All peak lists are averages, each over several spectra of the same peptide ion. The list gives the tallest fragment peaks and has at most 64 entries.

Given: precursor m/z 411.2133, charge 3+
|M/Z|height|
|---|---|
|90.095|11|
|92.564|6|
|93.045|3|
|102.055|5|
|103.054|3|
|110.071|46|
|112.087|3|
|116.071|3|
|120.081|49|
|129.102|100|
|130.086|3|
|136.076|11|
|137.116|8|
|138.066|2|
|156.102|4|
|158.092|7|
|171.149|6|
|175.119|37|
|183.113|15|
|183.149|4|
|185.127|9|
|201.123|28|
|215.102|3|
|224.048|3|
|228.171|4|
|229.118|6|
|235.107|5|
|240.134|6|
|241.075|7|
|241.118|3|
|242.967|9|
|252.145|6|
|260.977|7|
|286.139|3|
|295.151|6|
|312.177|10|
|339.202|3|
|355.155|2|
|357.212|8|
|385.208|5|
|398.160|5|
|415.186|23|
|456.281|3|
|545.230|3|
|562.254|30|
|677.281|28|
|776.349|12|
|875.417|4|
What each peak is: y1 +R at 175.119, y2 +H at 312.177, y3 +C at 415.186, y4 +F at 562.254, y5 +D at 677.281, y6 +V at 776.349, y7 +V at 875.417, b2 +VK at 228.171, b3 +E at 357.212, b4 +V at 456.281, y1-NH3 at 158.092, y2-NH3 at 295.151, y3-NH3 at 398.160, y4-NH3 at 545.230, b3-H2O at 339.202, int EV-CO at 201.123, int VD at 215.102, int EV at 229.118, int CH at 241.075, E immonium at 102.055, H immonium at 110.071, R-NH3 immonium at 112.087, F immonium at 120.081
Proposed peptide: VKEVVDFCHR 99%
Formula: C54H86N16O15S
Explained intensity: 58%
Protein match: D-tagatose-1,6-bisphosphate aldolase subunit GatY (gatY, P0C8J6)
Species: Escherichia coli
Order taken from the database: V1-K2

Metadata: Material from Escherichia coli was analysed. The data were collected using HCD fragmentation.